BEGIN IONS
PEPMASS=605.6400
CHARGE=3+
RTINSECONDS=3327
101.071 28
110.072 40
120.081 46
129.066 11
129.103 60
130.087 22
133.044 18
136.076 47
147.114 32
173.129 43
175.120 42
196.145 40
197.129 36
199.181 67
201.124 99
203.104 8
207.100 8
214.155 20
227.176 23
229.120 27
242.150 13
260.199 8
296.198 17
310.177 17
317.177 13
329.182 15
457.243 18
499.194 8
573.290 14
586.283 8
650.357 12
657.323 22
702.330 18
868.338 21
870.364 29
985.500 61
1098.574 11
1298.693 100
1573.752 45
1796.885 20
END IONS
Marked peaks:
101.071  a1+
110.072  imm. H
120.081  imm. F
133.044  imm. C(cam)
175.120  y1+
214.155  a2+
242.150  b2+
499.194  b4-H2O+
573.290  y4+
702.330  y5+
1298.693  y10+
1573.752  y12+
Ranking:
#1 QLC(+57.02)DVRDLLENHFR [90%]
Molecular formula: C77H123N25O24S | Theoretical neutral mass: 1813.8894 Da | Error: +4.9 ppm | Matched intensity: 33% | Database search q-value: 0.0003
Apparently also in the isolation window: ILSLQAEFYK, charge 2, m/z 606.34; its peaks: y1+ 147.114, b2+ 227.176, y2+ 310.177, y3+ 457.243, y4+ 586.283, y5+ 657.323, y8+ 985.500

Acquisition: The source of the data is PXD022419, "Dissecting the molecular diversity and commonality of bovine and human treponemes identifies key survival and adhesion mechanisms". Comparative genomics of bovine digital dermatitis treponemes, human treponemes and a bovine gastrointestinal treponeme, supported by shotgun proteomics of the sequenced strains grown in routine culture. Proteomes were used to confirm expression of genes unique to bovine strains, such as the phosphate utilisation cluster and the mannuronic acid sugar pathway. Conditions of this sample: material: cell pellet. Digestion: trypsin. Acquired on Q Exactive.